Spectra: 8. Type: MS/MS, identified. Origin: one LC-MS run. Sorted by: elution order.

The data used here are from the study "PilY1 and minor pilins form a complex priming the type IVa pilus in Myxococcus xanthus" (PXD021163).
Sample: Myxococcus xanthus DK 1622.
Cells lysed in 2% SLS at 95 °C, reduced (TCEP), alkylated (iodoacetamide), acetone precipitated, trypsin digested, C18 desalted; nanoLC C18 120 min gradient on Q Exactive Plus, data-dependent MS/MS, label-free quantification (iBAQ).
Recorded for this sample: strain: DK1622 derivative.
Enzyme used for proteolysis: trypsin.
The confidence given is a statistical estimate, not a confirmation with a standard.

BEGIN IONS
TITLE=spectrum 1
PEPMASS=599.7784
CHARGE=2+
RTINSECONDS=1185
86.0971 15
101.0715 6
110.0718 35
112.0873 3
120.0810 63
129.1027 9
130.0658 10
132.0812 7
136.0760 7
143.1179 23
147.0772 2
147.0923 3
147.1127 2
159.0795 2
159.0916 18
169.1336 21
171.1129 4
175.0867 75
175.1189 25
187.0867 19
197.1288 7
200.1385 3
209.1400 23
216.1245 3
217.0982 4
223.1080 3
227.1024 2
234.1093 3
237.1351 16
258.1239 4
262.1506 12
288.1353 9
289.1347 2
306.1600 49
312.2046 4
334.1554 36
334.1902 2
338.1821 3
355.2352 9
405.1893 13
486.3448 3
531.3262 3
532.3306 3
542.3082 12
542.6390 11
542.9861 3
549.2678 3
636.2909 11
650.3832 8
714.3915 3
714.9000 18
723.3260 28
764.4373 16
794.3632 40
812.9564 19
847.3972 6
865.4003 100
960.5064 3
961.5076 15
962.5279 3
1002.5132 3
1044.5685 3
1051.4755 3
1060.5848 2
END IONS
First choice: FWAASSGTESR - high, 99%
Backbone bonds with an ion: 8 of 10
From protein: WD domain G-beta repeat protein (MXAN_3792, Q1D5U9)
Residues: 315-325
Measured neutral mass: 1197.542 Da
Order not shown by the fragments: G7-E9
What each peak is: 112.0873 = immonium R-NH3; 120.0810 = immonium F; 159.0916 = immonium W; 175.1189 = y1+; 258.1239 = int. WA; 262.1506 = y2+; 306.1600 = a2+; 334.1554 = b2+; 405.1893 = b3+; 549.2678 = y5+; 636.2909 = y6+; 723.3260 = y7+; 794.3632 = y8+; 847.3972 = y9-H2O+; 865.4003 = y9+; 1051.4755 = y10+

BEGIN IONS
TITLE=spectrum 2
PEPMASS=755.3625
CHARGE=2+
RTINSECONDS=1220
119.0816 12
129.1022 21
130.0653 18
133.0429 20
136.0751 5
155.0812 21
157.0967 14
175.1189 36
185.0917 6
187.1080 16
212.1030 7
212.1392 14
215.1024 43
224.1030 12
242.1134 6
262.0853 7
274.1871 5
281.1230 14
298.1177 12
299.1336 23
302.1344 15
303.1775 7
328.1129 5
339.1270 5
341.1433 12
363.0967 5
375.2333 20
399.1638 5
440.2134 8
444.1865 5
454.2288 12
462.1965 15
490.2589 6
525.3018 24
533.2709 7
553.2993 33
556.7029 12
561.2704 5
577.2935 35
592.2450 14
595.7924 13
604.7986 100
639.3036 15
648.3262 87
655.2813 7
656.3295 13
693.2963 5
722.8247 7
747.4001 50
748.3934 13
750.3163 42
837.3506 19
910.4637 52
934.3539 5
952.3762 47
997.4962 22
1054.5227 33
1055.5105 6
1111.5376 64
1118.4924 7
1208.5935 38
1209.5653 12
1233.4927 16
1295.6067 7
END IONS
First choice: VDSPGGSYVASDTVR - high, 99%
Backbone bonds with an ion: 13 of 14
Measured neutral mass: 1508.710 Da
Order not shown by the fragments: V1-D2
What each peak is: 136.0751 = immonium Y; 155.0812 = int. PG; 157.0967 = int. SP-CO; 175.1189 = y1+; 185.0917 = int. SP; 187.1080 = a2+; 212.1030 = int. PGG; 215.1024 = b2+; 224.1030 = int. SPG-H2O; 242.1134 = int. SPG; 274.1871 = y2+; 299.1336 = int. SPGG; 302.1344 = b3+; 375.2333 = y3+; 462.1965 = int. PGGSY; 490.2589 = y4+; 561.2704 = int. PGGSYV; 577.2935 = y5+; 595.7924 = y12-H2O++; 604.7986 = y12++; 639.3036 = y13-H2O++; 648.3262 = y6+; 747.4001 = y7+; 910.4637 = y8+; 997.4962 = y9+; 1054.5227 = y10+; 1111.5376 = y11+; 1208.5935 = y12+

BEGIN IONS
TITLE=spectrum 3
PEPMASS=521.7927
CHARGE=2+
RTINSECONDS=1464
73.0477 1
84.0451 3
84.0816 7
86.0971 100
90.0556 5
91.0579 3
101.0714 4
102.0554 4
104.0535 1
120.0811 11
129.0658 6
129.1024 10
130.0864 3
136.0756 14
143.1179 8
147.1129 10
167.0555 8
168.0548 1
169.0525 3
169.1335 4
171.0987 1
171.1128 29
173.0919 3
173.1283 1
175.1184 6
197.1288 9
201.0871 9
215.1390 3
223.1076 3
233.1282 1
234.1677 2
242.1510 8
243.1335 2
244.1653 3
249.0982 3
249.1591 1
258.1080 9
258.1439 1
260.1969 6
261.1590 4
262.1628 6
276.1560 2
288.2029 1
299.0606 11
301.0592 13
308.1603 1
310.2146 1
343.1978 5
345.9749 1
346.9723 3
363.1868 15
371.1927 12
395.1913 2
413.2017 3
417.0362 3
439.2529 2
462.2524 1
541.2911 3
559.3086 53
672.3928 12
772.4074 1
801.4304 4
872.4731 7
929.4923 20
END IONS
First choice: LGAEIPVSEK - high, 99%
Backbone bonds with an ion: 9 of 9
From protein: Uncharacterized protein (MXAN_1353, Q1DCL3)
Residues: 403-412
Measured neutral mass: 1041.571 Da
Order not shown by the fragments: none
What each peak is: 84.0451 = immonium E-H2O; 84.0816 = immonium K-NH3; 86.0971 = immonium L/I; 101.0714 = int. GA-CO; 102.0554 = immonium E; 129.0658 = int. GA; 129.1024 = y1-H2O+; 130.0864 = y1-NH3+; 143.1179 = a2+; 147.1129 = y1+; 169.1335 = int. PV-CO; 171.1128 = b2+; 173.0919 = int. AE-CO; 197.1288 = int. PV; 201.0871 = int. AE; 215.1390 = int. EI-CO; 242.1510 = b3+; 243.1335 = int. EI; 258.1080 = int. GAE; 258.1439 = y2-H2O+; 276.1560 = y2+; 310.2146 = int. IPV; 343.1978 = a4+; 363.1868 = y3+; 371.1927 = b4+; 413.2017 = int. PVSE; 439.2529 = int. EIPV; 462.2524 = y4+; 559.3086 = y5+; 672.3928 = y6+; 801.4304 = y7+; 872.4731 = y8+; 929.4923 = y9+

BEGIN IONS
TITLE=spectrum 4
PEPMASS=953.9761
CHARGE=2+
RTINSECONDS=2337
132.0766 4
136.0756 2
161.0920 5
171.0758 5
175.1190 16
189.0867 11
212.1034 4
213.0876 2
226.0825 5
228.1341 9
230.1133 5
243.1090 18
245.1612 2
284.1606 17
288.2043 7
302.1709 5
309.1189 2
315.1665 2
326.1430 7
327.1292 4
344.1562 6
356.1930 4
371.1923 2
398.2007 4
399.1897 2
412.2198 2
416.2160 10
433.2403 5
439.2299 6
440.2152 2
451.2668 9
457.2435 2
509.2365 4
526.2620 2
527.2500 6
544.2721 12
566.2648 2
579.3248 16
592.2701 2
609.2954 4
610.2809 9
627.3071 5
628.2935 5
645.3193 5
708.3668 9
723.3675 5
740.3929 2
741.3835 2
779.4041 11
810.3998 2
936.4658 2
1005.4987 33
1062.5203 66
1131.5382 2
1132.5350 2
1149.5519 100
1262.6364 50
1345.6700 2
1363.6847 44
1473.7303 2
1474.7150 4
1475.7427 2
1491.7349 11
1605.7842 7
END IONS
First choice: TSLNQTLSGPEAEQYLR - high, 99%
Backbone bonds with an ion: 14 of 16
From protein: Lipoprotein (MXAN_3698, Q1D638)
Residues: 33-49
Measured neutral mass: 1905.938 Da
Order not shown by the fragments: T1-S2, P10-E11
What each peak is: 136.0756 = immonium Y; 161.0920 = a2+; 171.0758 = b2-H2O+; 175.1190 = y1+; 189.0867 = b2+; 212.1034 = int. QT-H2O; 228.1341 = int. LN; 230.1133 = int. QT; 243.1090 = int. NQ; 284.1606 = b3-H2O+; 288.2043 = y2+; 302.1709 = b3+; 315.1665 = int. SLN; 326.1430 = int. NQT-H2O; 344.1562 = int. NQT; 356.1930 = int. LNQ; 398.2007 = b4-H2O+; 399.1897 = b4-NH3+; 416.2160 = b4+; 451.2668 = y3+; 457.2435 = int. LNQT; 526.2620 = b5-H2O+; 527.2500 = b5-NH3+; 544.2721 = b5+; 579.3248 = y4+; 627.3071 = b6-H2O+; 628.2935 = b6-NH3+; 645.3193 = b6+; 708.3668 = y5+; 740.3929 = b7-H2O+; 741.3835 = b7-NH3+; 779.4041 = y6+; 1005.4987 = y8+; 1062.5203 = y9+; 1131.5382 = y10-H2O+; 1132.5350 = y10-NH3+; 1149.5519 = y10+; 1262.6364 = y11+; 1345.6700 = y12-H2O+; 1363.6847 = y12+; 1473.7303 = y13-H2O+; 1474.7150 = y13-NH3+; 1491.7349 = y13+; 1605.7842 = y14+

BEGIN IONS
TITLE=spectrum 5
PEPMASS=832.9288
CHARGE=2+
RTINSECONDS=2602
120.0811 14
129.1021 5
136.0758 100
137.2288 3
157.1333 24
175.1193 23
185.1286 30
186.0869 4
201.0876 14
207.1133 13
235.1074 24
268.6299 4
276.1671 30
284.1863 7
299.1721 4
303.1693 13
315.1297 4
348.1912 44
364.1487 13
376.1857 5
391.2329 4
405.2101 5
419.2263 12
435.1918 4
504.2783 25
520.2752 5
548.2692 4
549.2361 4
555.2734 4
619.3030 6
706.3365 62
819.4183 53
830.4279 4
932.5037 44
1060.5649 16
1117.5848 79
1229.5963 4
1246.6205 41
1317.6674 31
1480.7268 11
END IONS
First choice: ALYAEGQLISDVETR - high, 99%
Backbone bonds with an ion: 13 of 14
From protein: ABC transporter, ATP-binding protein (MXAN_0554, Q1DEV0)
Residues: 276-290
Measured neutral mass: 1663.843 Da
Order not shown by the fragments: A1-L2
What each peak is: 136.0758 = immonium Y; 157.1333 = a2+; 175.1193 = y1+; 185.1286 = b2+; 186.0869 = int. GQ; 201.0876 = int. AE; 207.1133 = int. YA-CO; 235.1074 = int. YA; 276.1671 = y2+; 299.1721 = int. GQL; 315.1297 = int. EGQ; 348.1912 = b3+; 364.1487 = int. YAE; 391.2329 = a4+; 405.2101 = y3+; 419.2263 = b4+; 504.2783 = y4+; 520.2752 = a5+; 548.2692 = b5+; 619.3030 = y5+; 706.3365 = y6+; 819.4183 = y7+; 932.5037 = y8+; 1060.5649 = y9+; 1117.5848 = y10+; 1229.5963 = y11-NH3+; 1246.6205 = y11+; 1317.6674 = y12+; 1480.7268 = y13+

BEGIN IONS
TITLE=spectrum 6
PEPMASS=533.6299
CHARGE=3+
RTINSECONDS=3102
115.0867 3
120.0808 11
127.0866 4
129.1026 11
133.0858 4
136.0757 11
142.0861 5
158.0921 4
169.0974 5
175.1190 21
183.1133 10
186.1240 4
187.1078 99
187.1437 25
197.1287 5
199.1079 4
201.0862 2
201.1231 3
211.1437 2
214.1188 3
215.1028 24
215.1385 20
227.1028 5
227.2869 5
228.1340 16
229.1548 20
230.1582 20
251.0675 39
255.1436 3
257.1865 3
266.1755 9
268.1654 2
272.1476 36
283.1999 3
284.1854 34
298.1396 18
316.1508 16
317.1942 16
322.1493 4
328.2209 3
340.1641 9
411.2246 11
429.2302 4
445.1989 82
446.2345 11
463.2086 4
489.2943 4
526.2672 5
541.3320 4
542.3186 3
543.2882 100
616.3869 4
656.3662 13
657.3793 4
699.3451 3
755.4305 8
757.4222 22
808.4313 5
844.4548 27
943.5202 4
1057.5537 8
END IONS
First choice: DVTLLNVSTLPEAAR - high, 99%
Backbone bonds with an ion: 12 of 14
From protein: Lipoprotein (MXAN_2903, Q1D8A9)
Residues: 501-515
Measured neutral mass: 1597.868 Da
Order not shown by the fragments: D1-V2
What each peak is: 158.0921 = y1-NH3+; 175.1190 = y1+; 183.1133 = int. VT-H2O; 186.1240 = int. NV-CO; 187.1078 = a2+; 187.1437 = int. TL-CO; 197.1287 = int. TL-H2O; 199.1079 = int. PE-CO; 201.0862 = int. EA; 201.1231 = int. VT; 211.1437 = int. LP; 214.1188 = int. NV; 215.1028 = b2+; 215.1385 = int. TL; 227.1028 = int. PE; 228.1340 = int. LN; 272.1476 = y5++; 298.1396 = b3-H2O+; 316.1508 = b3+; 317.1942 = y3+; 328.2209 = int. TLL; 411.2246 = b4-H2O+; 429.2302 = b4+; 446.2345 = y4+; 526.2672 = y5-NH3+; 542.3186 = b5+; 543.2882 = y5+; 656.3662 = b6+; 755.4305 = b7+; 757.4222 = y7+; 844.4548 = y8+; 943.5202 = b9+; 1057.5537 = y10+

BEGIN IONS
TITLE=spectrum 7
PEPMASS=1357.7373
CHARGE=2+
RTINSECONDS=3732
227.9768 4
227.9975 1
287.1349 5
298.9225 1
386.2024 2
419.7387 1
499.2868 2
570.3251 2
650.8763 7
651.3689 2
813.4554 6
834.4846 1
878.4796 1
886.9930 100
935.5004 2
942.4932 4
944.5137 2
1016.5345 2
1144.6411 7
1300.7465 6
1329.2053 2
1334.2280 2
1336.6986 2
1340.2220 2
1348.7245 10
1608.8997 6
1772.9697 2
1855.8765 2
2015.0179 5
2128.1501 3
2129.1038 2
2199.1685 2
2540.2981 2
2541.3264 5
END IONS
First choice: ASGAVLALGSDFPVERPNVLAGLYAAR - fairly high, 90%
Backbone bonds with an ion: 11 of 26
From protein: Lipoprotein (MXAN_0659, Q1DEJ6)
Residues: 485-511
Measured neutral mass: 2713.460 Da
Order not shown by the fragments: A1-A4, G9-S10, P13-E15, P17-V19, L20-R27
What each peak is: 287.1349 = b4+; 386.2024 = b5+; 499.2868 = b6+; 570.3251 = b7+; 813.4554 = y15++; 834.4846 = y8+; 878.4796 = y16-NH3++; 886.9930 = y16++; 935.5004 = y17-H2O++; 942.4932 = b11+; 944.5137 = y17++; 1016.5345 = y19++; 1144.6411 = y11+; 1300.7465 = y12+; 1348.7245 = prec-H2O++; 1608.8997 = y15-NH3+; 1772.9697 = y16+; 2015.0179 = y19-NH3+; 2199.1685 = y21-NH3+

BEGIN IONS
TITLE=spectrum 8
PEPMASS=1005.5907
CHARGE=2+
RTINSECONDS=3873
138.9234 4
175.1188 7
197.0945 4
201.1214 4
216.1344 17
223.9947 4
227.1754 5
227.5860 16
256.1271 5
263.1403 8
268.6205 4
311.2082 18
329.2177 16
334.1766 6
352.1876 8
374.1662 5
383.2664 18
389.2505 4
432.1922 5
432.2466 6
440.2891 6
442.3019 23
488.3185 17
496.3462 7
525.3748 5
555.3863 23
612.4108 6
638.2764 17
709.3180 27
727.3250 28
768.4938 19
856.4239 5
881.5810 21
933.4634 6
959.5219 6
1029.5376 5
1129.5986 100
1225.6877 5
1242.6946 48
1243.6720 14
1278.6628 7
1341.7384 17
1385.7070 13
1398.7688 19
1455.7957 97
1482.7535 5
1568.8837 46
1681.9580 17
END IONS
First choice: SKLLLGGVLPVGWSDVTLR - high, 99%
Backbone bonds with an ion: 11 of 18
From protein: Uncharacterized protein (MXAN_1170, Q1DD43)
Residues: 40-58
Measured neutral mass: 2009.167 Da
Order not shown by the fragments: S1-K2, P10-D15, T17-L18
What each peak is: 175.1188 = y1+; 201.1214 = int. VT; 216.1344 = b2+; 227.1754 = int. LL; 311.2082 = b3-H2O+; 329.2177 = b3+; 389.2505 = y3+; 442.3019 = b4+; 488.3185 = y4+; 555.3863 = b5+; 612.4108 = b6+; 768.4938 = b8+; 881.5810 = b9+; 1129.5986 = y10+; 1242.6946 = y11+; 1341.7384 = y12+; 1398.7688 = y13+; 1455.7957 = y14+; 1568.8837 = y15+; 1681.9580 = y16+